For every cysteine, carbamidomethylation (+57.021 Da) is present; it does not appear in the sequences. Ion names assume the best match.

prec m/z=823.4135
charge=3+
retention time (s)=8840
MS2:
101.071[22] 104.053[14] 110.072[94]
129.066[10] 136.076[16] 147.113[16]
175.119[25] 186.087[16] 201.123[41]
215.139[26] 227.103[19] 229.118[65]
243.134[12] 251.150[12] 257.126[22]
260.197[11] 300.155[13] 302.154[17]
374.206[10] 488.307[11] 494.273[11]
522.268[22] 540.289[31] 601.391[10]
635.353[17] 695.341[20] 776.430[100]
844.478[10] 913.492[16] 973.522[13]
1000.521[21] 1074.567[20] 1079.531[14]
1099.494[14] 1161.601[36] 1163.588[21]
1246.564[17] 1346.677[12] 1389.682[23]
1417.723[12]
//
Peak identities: {"175.119": "y1 +R", "776.430": "y6", "913.492": "y7 +H", "1000.521": "y8 +S", "1163.588": "y9 +Y", "1389.682": "y11 +PE", "695.341": "y11^2", "243.134": "b2 +EI", "522.268": "b5 +AAH", "635.353": "b6 +L", "1079.531": "b10", "215.139": "a2", "494.273": "a5", "186.087": "AN internal", "201.123": "VE-CO internal", "227.103": "PE internal", "229.118": "VE internal", "251.150": "HL internal", "374.206": "PYL internal", "101.071": "imm Q", "104.053": "imm M", "110.072": "imm H", "136.076": "imm Y"}
Candidates, best first: {"EIAAHLMQANPEYSHPYLVER": "90%"}
Formula: C110H166N30O33S | Precursor mass error: +9.4 ppm | Bonds covered: 9 of 20 | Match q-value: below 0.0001 | Protein match: ATP synthase gamma chain (atpG, Q7WEM8) | Taxon: Bordetella bronchiseptica | Precursor neutral mass: 2467.219 Da
Likely also present: VAMVFGQMNEPPGNR/2 at m/z 823.89, with b3 302.154, y5 540.289, y10 1099.494, y11 1246.564

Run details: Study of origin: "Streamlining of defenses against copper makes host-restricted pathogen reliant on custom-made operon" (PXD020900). The origin of the sample is Bordetella bronchiseptica. The sample: material: cells; medium: Stainer-Scholte medium. Peptides were generated by digestion with trypsin. The instrument used was Q Exactive.